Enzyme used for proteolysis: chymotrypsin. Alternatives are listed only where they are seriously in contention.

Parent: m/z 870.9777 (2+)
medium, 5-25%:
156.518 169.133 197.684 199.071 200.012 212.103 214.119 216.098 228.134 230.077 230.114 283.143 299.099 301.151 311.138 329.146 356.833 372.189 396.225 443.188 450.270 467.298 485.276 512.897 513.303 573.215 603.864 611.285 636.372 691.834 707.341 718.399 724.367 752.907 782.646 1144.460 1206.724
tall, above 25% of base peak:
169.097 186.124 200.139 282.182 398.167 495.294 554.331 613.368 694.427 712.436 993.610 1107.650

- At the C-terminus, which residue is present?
  Threonine (T)

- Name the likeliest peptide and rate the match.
  AKGDLKVPAINVNDSVT
Certainty: 99%
Next best: none found

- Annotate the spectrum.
  712.436 is b7; 694.427 is b7-H2O; 993.610 is b10; 282.182 is int(PAI); 1107.650 is b11; 200.139 is b2; 554.331 is b11++; 169.097 is int(PA); 495.294 is int(PAINV); 186.124 is int(KG); 613.368 is b6; 214.119 is int(NV); 718.399 is b14++; 372.189 is b4; 396.225 is int(PAIN); 752.907 is b15-H2O++; 1206.724 is b12; 230.077 is int(ND); 603.864 is b12++; 329.146 is int(VND); 301.151 is int(KGD); 228.134 is int(IN); 485.276 is b5; 443.188 is int(NVND)